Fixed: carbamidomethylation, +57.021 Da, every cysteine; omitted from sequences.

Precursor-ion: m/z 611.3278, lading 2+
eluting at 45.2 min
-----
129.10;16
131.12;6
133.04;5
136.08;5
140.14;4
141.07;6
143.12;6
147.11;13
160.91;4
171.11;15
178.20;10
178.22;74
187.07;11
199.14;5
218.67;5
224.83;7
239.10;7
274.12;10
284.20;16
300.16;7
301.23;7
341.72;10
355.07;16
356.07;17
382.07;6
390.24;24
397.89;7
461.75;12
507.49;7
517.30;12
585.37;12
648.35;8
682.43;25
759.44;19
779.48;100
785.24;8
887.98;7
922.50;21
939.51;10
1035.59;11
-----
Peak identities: 147.11 y1 +K; 517.30 y4 +ELQ; 759.44 y5 +K(+114.04); 922.50 y6 +Y; 461.75 y6^2; 1035.59 y7 +L; 187.07 b2 +GE; 300.16 b3 +L; 129.10 y1-18; 136.08 Y immonium
Candidate: GELYK(+114.04)ELQK
Estimated probability: 0.99
Modified residues: a diglycine remnant of ubiquitin on K5
Molecular formula: C54H88N14O18
Error: +0.8 ppm
Cleavages seen: 5 of 8
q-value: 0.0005
Measured neutral mass: 1220.641 Da

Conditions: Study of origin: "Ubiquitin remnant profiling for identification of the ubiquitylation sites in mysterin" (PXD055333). In terms of species, the sample is from Homo sapiens. Sample conditions: strain: HEK293T; material: cells; genotype: mysterin wild type overexpression; extract: K-ε-GG ubiquitin remnant peptide enrichment. Cleaved with trypsin. Run on Orbitrap Fusion Lumos, fragmented with HCD.